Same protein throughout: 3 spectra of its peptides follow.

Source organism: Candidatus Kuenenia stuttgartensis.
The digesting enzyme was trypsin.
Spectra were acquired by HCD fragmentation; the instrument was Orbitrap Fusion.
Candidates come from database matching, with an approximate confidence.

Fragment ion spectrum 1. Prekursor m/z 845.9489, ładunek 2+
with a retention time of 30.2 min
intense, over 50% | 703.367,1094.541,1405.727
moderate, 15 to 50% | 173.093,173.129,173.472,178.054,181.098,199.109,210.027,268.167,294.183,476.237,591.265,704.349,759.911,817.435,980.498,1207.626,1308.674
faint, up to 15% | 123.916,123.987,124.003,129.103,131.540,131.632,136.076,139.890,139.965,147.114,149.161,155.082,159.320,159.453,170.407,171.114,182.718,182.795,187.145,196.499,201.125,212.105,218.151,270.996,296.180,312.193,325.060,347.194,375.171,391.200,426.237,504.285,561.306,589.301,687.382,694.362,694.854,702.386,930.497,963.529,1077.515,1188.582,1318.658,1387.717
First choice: ATLPTINYLLDEEAK
Conf.: secure, 99%
Also possible: n/a
Annotated peaks: 129.103 -> y1-H2O; 136.076 -> Y immonium; 147.114 -> y1; 155.082 -> b2-H2O; 171.114 -> internal-PT-CO; 173.093 -> b2; 181.098 -> internal-PT-H2O; 199.109 -> internal-PT; 201.125 -> y2-NH3; 218.151 -> y2; 268.167 -> b3-H2O; 294.183 -> internal-TLP-H2O; 312.193 -> internal-TLP; 347.194 -> y3; 391.200 -> internal-INY; 426.237 -> internal-PTIN; 476.237 -> y4; 504.285 -> internal-INYL; 589.301 -> internal-PTINY; 591.265 -> y5; 694.362 -> y12-H2O 2+; 694.854 -> y12-NH3 2+; 702.386 -> internal-PTINYL; 703.367 -> y12 2+; 704.349 -> y6; 759.911 -> y13 2+; 817.435 -> y7; 980.498 -> y8; 1077.515 -> y9-NH3; 1094.541 -> y9; 1207.626 -> y10; 1308.674 -> y11; 1387.717 -> y12-H2O; 1405.727 -> y12

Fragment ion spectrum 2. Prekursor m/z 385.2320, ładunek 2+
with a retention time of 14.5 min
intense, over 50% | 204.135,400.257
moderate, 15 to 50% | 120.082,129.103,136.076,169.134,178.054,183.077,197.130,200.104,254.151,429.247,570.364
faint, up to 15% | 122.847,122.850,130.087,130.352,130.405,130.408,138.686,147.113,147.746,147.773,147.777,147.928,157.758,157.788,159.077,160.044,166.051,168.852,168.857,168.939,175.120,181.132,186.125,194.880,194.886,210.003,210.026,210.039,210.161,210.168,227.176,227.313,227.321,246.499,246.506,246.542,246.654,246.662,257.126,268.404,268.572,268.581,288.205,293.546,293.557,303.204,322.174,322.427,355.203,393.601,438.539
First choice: AQGIPVGK
Conf.: secure, 99%
Also possible: n/a
Annotated peaks: 129.103 -> y1-H2O; 130.087 -> y1-NH3; 147.113 -> y1; 183.077 -> b2-NH3; 186.125 -> y2-H2O; 200.104 -> b2; 204.135 -> y2; 254.151 -> internal-PVG; 257.126 -> b3; 303.204 -> y3; 400.257 -> y4; 570.364 -> y6

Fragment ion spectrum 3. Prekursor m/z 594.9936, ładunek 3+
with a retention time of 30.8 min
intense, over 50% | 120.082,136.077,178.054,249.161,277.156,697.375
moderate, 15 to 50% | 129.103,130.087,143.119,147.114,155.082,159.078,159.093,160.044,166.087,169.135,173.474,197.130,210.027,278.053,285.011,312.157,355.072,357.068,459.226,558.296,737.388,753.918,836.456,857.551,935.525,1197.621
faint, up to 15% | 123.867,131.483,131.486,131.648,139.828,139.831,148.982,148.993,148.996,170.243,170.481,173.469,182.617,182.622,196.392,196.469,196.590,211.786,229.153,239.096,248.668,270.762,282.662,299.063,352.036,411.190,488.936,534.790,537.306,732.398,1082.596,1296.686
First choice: LYLPVDFVVAEKFDK
Conf.: secure, 99%
Also possible: n/a
Annotated peaks: 120.082 -> F immonium; 129.103 -> y1-H2O; 130.087 -> y1-NH3; 136.077 -> Y immonium; 147.114 -> y1; 249.161 -> a2; 277.156 -> b2; 312.157 -> internal-PVD; 459.226 -> internal-PVDF; 537.306 -> y4; 558.296 -> internal-PVDFV; 697.375 -> y12 2+; 737.388 -> y6; 753.918 -> y13 2+; 836.456 -> y7; 935.525 -> y8; 1082.596 -> y9; 1197.621 -> y10; 1296.686 -> y11

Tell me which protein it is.
Phosphoglycerate kinase (Pgk, Q1PZ80, Kuenenia stuttgartiensis).

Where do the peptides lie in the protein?
ATLPTINYLLDEEAK (40-54), AQGIPVGK (230-237), LYLPVDFVVAEKFDK (262-276).

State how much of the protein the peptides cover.
38 of the 397 residues, or 10%.